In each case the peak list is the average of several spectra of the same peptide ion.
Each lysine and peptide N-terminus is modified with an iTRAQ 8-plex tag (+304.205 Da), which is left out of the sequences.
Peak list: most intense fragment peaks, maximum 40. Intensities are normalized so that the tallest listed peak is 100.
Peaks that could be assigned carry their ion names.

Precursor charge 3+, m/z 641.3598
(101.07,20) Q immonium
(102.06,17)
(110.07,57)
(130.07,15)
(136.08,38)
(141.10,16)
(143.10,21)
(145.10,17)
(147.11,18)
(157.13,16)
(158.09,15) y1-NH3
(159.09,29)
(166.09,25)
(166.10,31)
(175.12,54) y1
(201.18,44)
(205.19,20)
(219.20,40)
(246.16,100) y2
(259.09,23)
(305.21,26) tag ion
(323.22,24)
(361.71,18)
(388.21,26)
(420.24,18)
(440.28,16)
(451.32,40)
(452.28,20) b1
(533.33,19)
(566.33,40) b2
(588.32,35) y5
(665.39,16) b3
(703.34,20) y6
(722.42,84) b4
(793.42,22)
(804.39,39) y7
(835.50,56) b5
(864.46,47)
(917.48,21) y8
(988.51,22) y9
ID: FNVGLVAITDVQN[Deamidated]AR
Match confidence: 0.99
Modifications: deamidation on N13 | Monoisotopic mass: 1921.0576 Da | Matched intensity: 46% | Protein match: Outer membrane protein TolC (tolC, P02930) | Position in protein: 166-180 | Residues the ladder does not order: V11-N13

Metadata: Material from Escherichia coli was analysed. How were the ions fragmented? By HCD.